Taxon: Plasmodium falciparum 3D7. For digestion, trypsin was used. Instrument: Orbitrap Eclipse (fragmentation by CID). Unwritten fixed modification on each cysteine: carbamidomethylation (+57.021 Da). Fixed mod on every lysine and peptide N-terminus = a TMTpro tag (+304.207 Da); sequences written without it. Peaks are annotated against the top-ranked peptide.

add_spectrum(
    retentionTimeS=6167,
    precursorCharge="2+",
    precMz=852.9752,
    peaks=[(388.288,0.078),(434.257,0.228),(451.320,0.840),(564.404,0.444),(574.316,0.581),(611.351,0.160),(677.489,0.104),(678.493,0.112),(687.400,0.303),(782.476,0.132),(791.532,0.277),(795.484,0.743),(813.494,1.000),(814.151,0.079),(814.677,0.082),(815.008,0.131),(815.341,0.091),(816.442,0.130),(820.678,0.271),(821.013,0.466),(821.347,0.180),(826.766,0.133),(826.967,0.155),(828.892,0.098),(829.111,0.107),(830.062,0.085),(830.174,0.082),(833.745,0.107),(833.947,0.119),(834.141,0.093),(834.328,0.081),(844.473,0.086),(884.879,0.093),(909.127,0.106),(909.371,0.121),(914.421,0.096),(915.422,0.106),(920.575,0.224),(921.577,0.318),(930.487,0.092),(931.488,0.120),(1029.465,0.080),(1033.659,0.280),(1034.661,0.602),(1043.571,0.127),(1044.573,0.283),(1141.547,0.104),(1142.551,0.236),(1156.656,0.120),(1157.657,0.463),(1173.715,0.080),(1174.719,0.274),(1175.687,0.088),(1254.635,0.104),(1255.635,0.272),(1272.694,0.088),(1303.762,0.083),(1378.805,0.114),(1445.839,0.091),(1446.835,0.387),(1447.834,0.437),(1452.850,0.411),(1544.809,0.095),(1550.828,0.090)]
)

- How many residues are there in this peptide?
  9 residues long.

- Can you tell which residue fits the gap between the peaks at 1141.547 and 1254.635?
  The spacing comes out at 113.088. That corresponds to leucine or isoleucine (L/I), residue mass 113.084.

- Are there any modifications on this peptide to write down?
  Yes, the peptide carries phosphorylation on T3.

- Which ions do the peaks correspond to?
    434.26 b1
  451.32 y1
  564.40 y2
  574.32 b3-H3PO4
  677.49 y3
  687.40 b4-H3PO4
  791.53 y4
  816.44 b5-H3PO4
  914.42 b5
  915.42 b5 iso1
  920.58 y5
  930.49 b6-H3PO4
  1033.66 y6
  1043.57 b7-H3PO4
  1141.55 b7
  1156.66 b8-H3PO4
  1173.72 y8-H3PO4
  1254.64 b8

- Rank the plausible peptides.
  EGT[+79.9663]IENILK
Reliability: near certain

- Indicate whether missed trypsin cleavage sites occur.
  None.

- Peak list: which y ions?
  y1, y2, y3, y4, y5 and y6.